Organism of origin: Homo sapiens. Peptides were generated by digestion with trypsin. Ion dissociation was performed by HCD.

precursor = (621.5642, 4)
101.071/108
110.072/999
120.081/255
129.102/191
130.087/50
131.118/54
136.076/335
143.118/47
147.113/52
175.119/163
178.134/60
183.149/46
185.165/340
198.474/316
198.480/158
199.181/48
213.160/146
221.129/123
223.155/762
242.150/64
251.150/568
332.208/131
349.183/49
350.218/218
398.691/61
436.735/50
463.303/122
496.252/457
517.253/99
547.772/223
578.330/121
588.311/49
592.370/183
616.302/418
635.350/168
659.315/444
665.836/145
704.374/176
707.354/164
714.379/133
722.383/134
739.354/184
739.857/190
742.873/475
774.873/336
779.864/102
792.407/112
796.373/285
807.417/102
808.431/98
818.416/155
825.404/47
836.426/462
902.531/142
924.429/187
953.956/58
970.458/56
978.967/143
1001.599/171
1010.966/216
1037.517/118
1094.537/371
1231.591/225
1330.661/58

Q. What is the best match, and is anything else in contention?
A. HIVIDGSNVAM[Oxidation]VHGLQHYFSSR (secure)

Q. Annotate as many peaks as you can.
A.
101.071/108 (Q immonium)
110.072/999 (H immonium)
120.081/255 (F immonium)
129.102/191 (unassigned)
130.087/50 (unassigned)
131.118/54 (unassigned)
136.076/335 (Y immonium)
143.118/47 (unassigned)
147.113/52 (unassigned)
175.119/163 (y1)
178.134/60 (unassigned)
183.149/46 (unassigned)
185.165/340 (int IV-CO)
198.474/316 (unassigned)
198.480/158 (unassigned)
199.181/48 (unassigned)
213.160/146 (int IV)
221.129/123 (unassigned)
223.155/762 (a2)
242.150/64 (int LQ)
251.150/568 (b2)
332.208/131 (b3-H2O)
349.183/49 (y3)
350.218/218 (b3)
398.691/61 (y6^2)
436.735/50 (unassigned)
463.303/122 (b4)
496.252/457 (y4)
517.253/99 (unassigned)
547.772/223 (y9^2)
578.330/121 (b5)
588.311/49 (unassigned)
592.370/183 (unassigned)
616.302/418 (y10^2)
635.350/168 (b6)
659.315/444 (y5)
665.836/145 (y11^2)
704.374/176 (b7-H2O)
707.354/164 (y12-CH4SO^2)
714.379/133 (unassigned)
722.383/134 (b7)
739.354/184 (y12^2)
739.857/190 (y12^2 13C)
742.873/475 (y13-CH4SO^2)
774.873/336 (y13^2)
779.864/102 (unassigned)
792.407/112 (unassigned)
796.373/285 (y6)
807.417/102 (unassigned)
808.431/98 (a8)
818.416/155 (b8-H2O)
825.404/47 (unassigned)
836.426/462 (b8)
902.531/142 (unassigned)
924.429/187 (y7)
953.956/58 (unassigned)
970.458/56 (unassigned)
978.967/143 (y18-CH4SO^2)
1001.599/171 (unassigned)
1010.966/216 (y18^2)
1037.517/118 (y8)
1094.537/371 (y9)
1231.591/225 (y10)
1330.661/58 (y11)

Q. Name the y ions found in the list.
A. y1, y3, y4, y5, y6, y7, y8, y9, y10, y11, y12, y13 and y18.